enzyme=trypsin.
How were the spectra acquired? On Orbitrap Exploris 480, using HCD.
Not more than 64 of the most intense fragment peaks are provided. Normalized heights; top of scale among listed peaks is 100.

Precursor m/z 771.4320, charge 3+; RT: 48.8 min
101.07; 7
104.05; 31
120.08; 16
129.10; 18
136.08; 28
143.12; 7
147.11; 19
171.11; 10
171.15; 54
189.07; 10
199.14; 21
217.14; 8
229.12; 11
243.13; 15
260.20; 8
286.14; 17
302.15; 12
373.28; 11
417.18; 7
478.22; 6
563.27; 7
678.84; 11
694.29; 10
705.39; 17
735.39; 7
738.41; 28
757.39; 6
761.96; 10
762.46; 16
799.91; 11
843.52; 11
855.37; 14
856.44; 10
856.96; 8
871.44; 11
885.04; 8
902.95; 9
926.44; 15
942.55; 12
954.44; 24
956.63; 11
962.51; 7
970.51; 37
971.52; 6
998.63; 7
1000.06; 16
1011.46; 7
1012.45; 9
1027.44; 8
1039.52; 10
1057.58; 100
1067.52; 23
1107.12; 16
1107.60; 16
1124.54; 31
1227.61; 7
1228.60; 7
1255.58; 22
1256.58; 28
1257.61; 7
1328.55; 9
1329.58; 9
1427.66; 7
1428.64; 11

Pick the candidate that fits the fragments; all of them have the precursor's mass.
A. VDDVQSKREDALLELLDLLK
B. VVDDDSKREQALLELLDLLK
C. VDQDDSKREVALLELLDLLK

B fits best. The counts of b and y ions that match are 11 for A, 15 for B and 10 for C.

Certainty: very high, 99%
Fragment assignments: 147.11 (y1), 260.20 (y2), 373.28 (y3), 843.52 (y7), 885.04 (y15^2+), 942.55 (y16^2+), 1000.06 (y17^2+), 1057.58 (y18^2+), 705.39 (y18^3+), 1107.12 (y19^2+), 738.41 (y19^3+), 199.14 (b2), 678.84 (b12^2+), 735.39 (b13^2+), 799.91 (b14^2+), 856.44 (b15^2+), 970.51 (b17^2+), 129.10 (y1-18), 171.15 (a2), 101.07 (Q immonium)